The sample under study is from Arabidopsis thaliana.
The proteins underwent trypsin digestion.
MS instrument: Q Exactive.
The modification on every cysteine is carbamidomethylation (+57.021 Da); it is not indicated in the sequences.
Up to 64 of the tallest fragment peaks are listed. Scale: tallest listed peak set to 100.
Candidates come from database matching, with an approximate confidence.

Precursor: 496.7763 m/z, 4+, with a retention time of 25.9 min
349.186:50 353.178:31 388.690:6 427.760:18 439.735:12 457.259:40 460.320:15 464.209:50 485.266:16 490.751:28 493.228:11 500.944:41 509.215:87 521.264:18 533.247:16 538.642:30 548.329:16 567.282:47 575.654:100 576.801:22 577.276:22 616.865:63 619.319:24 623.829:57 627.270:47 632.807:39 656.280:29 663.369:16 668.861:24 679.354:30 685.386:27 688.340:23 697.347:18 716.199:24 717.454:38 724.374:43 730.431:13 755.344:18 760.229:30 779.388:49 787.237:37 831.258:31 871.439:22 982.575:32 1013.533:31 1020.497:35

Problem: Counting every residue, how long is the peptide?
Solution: Residue count: 18.

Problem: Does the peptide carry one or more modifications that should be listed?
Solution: No, there is none to report.

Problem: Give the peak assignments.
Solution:
  616.865 y12^2
  500.944 y14^3
  457.259 y13^3
  717.454 y7
  982.575 y10
  353.178 b3-H2O
  538.642 y15^3
  685.386 y13^2
  871.439 b7-H2O
  697.347 b13-H2O^2
  427.760 y8^2
  548.329 y11^2
  460.320 y4

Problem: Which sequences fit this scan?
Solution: EIQIMHHLAGHGSIVTIK (0.99)

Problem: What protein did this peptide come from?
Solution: Calcium-dependent protein kinase 5 (CPK5, Q38871), residues 145 to 162 (shared; other genes: 2).

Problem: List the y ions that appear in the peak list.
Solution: y4, y7, y8, y10, y11, y12, y13, y14 and y15.

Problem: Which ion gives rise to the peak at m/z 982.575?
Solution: m/z 982.575: y10, the last 10 residues (AGHGSIVTIK), charge 1+.

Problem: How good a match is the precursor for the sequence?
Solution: +1.9 ppm, based on a calculated m/z of 496.7754.